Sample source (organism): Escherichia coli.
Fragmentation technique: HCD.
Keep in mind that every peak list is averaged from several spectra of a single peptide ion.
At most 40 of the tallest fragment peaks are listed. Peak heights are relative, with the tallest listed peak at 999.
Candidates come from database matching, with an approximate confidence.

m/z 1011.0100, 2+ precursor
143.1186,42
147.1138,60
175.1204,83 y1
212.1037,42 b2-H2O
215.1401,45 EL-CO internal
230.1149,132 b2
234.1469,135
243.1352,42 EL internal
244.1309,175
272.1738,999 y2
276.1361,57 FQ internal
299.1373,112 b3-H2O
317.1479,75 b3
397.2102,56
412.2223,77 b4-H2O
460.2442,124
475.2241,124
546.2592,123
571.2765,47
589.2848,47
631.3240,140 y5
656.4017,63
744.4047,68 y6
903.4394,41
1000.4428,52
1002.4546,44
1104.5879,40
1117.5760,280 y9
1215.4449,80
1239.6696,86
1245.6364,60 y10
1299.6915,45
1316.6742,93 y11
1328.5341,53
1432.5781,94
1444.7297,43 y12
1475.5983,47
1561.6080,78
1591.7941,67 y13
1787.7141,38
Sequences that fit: {"TQSIFQAQPFELPFDPR": "very strong"}
Modified residues: none
Chemical formula: C94H137N23O27
Monoisotopic mass: 2020.0054 Da
Intensity explained: 59%
Backbone bonds with an ion: 11 of 16